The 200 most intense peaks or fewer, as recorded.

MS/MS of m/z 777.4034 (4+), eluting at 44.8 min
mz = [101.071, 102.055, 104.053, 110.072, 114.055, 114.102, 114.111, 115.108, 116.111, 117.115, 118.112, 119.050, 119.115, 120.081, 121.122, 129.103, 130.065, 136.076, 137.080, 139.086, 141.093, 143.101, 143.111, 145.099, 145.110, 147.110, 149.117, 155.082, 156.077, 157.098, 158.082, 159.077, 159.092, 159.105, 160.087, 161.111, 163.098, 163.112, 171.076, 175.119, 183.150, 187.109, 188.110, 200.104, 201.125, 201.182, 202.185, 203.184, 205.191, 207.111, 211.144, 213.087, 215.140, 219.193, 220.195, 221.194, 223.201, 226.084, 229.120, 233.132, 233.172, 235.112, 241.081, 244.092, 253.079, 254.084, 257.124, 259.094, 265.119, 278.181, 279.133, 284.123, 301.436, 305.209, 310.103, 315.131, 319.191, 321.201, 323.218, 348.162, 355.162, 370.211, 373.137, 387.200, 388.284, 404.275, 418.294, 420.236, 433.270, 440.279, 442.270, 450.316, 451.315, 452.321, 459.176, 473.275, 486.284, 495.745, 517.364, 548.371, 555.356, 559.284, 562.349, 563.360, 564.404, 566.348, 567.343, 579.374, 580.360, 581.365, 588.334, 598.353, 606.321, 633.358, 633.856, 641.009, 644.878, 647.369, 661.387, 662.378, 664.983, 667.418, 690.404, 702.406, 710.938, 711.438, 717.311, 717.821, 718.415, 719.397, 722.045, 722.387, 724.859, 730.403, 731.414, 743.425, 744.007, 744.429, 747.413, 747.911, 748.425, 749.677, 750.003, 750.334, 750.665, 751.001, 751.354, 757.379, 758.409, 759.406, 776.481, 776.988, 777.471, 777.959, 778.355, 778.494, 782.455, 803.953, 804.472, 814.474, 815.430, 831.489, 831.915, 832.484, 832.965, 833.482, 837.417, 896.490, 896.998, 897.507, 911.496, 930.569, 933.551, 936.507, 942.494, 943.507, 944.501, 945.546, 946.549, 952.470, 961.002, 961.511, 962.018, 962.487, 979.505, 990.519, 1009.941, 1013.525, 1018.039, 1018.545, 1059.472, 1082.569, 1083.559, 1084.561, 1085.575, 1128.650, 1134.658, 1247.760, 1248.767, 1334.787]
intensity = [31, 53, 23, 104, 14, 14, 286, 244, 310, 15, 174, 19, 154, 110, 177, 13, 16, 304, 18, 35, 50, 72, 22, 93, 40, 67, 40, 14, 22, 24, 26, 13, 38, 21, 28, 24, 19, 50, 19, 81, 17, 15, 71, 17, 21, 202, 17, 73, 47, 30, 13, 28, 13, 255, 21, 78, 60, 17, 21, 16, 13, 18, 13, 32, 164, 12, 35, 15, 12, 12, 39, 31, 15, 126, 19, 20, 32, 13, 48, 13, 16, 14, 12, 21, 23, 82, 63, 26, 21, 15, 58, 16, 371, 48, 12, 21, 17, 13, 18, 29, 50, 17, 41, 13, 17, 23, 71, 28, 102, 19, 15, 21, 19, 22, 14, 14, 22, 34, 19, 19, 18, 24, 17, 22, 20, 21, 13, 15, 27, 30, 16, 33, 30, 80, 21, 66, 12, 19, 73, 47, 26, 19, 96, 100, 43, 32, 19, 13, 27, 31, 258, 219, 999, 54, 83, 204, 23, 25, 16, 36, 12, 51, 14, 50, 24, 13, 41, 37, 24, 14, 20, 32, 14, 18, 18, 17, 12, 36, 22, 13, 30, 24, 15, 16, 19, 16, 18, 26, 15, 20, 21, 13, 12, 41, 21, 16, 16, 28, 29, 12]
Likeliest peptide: [iTRAQ8plex]-HLPEFTVHLDIGQENEEAYEK[iTRAQ8plex]
Confidence: confident
Theoretical neutral mass: 3105.5869 Da; Precursor error: -0.8 ppm; Explained intensity: 32%; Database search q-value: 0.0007; Measured neutral mass: 3105.584 Da; Residues whose order the peaks leave open: P3-V7, L9-D10, G12-Q13
Peak labels:
- y1, 451.32
- y2, 580.36
- y3, 743.43
- y4, 814.47
- b1, 442.27
- b2, 555.36
- b2^2, 278.18
- b7, 1128.65
- b8^2, 633.36
- b10^2, 747.41
- b11^2, 803.95
- b13^2, 896.49
- b14^2, 961.00
- b14^3, 641.01
- b15^2, 1018.04
- b16^2, 1082.57
- b16^3, 722.05
- y2-H2O, 562.35
- internal GQE, 315.13
- internal ENE, 373.14
- imm Q, 101.07
- imm E, 102.06
- imm H, 110.07
- imm Y, 136.08
- tag reporter, 114.10
- tag reporter, 114.11
- tag reporter, 115.11
- tag reporter, 116.11
- tag reporter, 117.12
- tag reporter, 118.11
- tag reporter, 119.12
- tag reporter, 121.12
- imm Y+i, 137.08
- y1+i, 452.32
- y2+i, 581.37
- b8^2+i, 633.86
- y3+i, 744.43
- b10^2+i, 747.91
- b13^2+i, 897.00
- b13^2+2i, 897.51
- b14^2+i, 961.51
- b14^2+2i, 962.02
- b15^2+i, 1018.55

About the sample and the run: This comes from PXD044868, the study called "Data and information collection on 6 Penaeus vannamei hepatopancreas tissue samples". The specimen is from Penaeus vannamei. The digestion used trypsin. Tandem mass spectra were obtained on Q Exactive HF.